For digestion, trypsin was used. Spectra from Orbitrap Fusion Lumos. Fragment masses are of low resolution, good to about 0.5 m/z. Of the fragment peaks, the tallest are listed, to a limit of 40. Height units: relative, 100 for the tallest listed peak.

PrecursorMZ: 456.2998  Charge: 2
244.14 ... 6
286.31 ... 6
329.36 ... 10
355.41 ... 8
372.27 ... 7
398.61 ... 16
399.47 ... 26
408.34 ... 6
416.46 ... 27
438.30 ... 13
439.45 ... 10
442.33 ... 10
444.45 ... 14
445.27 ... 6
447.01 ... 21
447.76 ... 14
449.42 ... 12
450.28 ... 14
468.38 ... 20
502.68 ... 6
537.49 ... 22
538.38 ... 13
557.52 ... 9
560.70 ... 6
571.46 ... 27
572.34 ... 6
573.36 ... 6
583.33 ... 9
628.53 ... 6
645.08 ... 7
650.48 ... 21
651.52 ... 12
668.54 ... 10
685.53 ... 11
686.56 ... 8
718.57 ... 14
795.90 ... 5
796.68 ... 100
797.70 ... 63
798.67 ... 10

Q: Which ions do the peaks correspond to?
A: 444.45 -> y4, 557.52 -> y5, 628.53 -> y6, 798.67 -> y8, 355.41 -> b4, 468.38 -> b5, 668.54 -> b7, 796.68 -> b8, 537.49 -> b6-18, 650.48 -> b7-18, 797.70 -> b8 13C

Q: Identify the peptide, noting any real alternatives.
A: LGLALSLKP - very strong, 99%

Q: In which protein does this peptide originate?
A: Uncharacterized protein (SELMODRAFT_267998, D8RZR8), residues 270 to 278 (not unique: other genes encoding it, 1).

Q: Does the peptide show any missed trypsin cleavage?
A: No missed sites.

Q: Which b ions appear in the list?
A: b4, b5, b7 and b8.

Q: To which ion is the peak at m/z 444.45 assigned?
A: The ion observed at m/z 444.45 is y4. It represents the last 4 residues (SLKP), charge 1+.